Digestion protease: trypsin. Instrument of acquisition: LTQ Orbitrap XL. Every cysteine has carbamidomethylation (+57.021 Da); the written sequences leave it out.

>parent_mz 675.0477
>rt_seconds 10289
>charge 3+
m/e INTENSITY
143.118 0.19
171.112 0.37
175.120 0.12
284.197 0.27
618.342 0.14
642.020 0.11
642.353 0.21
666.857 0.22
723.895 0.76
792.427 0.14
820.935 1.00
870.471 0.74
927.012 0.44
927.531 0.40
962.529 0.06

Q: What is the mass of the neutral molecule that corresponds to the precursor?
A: Computed: 2022.121 Da. Method: (m/z − 1.00728) × 3.

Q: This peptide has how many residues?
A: It has 17 residues.

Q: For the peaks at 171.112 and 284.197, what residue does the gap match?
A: The distance between the peaks is 113.085, which fits the residue mass of leucine or isoleucine (L/I), 113.084.

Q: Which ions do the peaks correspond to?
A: 175.120 is y1 +R | 618.342 is y9++ | 723.895 is y11++ +PN | 792.427 is y12++ +H | 820.935 is y13++ +G | 870.471 is y14++ +V | 927.012 is y15++ +L | 962.529 is y16++ +A | 642.020 is y16+++ | 171.112 is b2 +VA | 284.197 is b3 +L | 666.857 is b12-NH3++ | 143.118 is a2 | 642.353 is y16+++ isotope

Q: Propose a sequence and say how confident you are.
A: VALVGHPNREYLWLLSR
Confidence in the match: confident, 99%